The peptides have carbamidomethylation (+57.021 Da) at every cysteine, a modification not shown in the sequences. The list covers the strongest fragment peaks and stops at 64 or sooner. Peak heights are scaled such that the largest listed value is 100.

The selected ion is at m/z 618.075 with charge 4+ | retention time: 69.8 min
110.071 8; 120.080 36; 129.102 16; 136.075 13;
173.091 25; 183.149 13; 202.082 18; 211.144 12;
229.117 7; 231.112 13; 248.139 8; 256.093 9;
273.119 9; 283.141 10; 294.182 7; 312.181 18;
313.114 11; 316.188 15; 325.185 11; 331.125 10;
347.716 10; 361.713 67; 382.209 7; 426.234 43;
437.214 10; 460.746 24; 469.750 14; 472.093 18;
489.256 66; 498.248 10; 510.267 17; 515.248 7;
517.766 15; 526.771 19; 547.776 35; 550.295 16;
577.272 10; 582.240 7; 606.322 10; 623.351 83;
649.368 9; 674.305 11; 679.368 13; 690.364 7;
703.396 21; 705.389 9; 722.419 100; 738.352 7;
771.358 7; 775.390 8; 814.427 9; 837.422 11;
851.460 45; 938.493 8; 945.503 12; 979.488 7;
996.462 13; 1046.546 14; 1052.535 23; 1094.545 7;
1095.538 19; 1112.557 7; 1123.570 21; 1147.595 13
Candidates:
* QFFIDHPGAVPITTNQGEELKK (prob. 0.60)
* none of these (prob. 0.40)
Assignments: immonium H = 110.071; immonium F = 120.080; y1-H2O = 129.102; a2 = 248.139; b9-H2O++ = 498.248; b10-H2O++ = 547.776; y12++ = 679.368; y6 = 703.396; y7-NH3 = 814.427; y8 = 945.503; b9-NH3 = 996.462; y9 = 1046.546; b10-H2O = 1094.545; b10-NH3 = 1095.538; b10 = 1112.557; y10 = 1147.595

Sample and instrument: Organism of origin: Arabidopsis thaliana. The sample: genotype: PRR9:PRR9-GFP transgenic; material: seedlings; treatment: blue light 40 µmol m-2 s-1; time: 5 h blue light from ZT0 (ZT5); medium: MS medium with 3% sucrose; extract: GFP-Trap immunoprecipitation of PRR9-GFP, on-bead trypsin digest. Protease: trypsin. Precursors were fragmented using HCD; instrument: Orbitrap Fusion Lumos.